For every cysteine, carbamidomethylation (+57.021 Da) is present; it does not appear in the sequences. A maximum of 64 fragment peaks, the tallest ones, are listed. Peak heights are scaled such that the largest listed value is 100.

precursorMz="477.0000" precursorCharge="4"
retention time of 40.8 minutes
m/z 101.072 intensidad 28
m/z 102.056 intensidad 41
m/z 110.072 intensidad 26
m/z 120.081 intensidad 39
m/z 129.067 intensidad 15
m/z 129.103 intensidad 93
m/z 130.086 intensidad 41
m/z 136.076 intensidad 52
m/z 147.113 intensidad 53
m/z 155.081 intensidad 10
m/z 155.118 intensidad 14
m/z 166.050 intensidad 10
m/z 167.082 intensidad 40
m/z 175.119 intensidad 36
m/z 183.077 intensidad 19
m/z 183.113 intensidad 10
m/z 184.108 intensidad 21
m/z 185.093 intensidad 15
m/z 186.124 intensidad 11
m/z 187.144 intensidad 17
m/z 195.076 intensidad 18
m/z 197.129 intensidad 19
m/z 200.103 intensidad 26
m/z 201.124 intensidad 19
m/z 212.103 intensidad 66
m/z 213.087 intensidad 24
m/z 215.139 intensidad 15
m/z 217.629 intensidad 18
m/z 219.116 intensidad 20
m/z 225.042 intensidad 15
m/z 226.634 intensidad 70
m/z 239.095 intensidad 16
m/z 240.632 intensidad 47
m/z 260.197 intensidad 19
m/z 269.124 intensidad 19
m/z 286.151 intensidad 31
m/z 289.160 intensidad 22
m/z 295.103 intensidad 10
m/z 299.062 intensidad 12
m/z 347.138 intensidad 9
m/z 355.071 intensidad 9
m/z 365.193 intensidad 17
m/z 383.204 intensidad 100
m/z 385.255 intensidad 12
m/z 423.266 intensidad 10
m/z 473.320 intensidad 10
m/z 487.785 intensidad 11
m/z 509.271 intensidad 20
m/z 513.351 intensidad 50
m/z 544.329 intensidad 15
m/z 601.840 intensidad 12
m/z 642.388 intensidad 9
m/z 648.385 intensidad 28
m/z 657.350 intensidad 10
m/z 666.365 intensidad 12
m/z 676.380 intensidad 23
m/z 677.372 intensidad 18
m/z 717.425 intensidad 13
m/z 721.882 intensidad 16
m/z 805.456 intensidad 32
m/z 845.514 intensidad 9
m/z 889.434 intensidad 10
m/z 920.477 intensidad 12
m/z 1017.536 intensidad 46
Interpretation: ERPPPVPN(deam)PDYEPIRK, high
Molecular formula: C86H133N23O26 | Theoretical neutral mass: 1903.9792 Da | Error: -4.4 ppm | Share of listed intensity explained: 46% | Backbone bonds with an ion: 11 of 15 | Protein match: T-cell surface glycoprotein CD3 epsilon chain (CD3E, P07766) | Protein positions: 178-193 | Species: Homo sapiens | Observed mass: 1903.971 Da | Order not shown by the fragments: E1-R2, P7-N8, P13-R15
Explained peaks: 383.204 [b3]; 129.103 [y1-H2O]; 147.113 [y1]; 136.076 [Imm-Y]; 513.351 [y4]; 240.632 [b4++]; 1017.536 [y8]; 102.056 [a1]; 130.086 [y1-NH3]; 805.456 [y6]; 286.151 [b2]; 648.385 [a6]; 676.380 [b6]; 289.160 [b5++]; 509.271 [y8++]; 269.124 [b2-NH3]; 365.193 [b3-H2O]; 920.477 [y7]; 642.388 [y5]

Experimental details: Species of origin: Homo sapiens. Sample details: material: peripheral blood mononuclear cells; treatment: inflammatory stimulation plus dexamethasone; extract: cytoplasmic proteins. Peptides were produced with trypsin as the protease. Fragmented by HCD.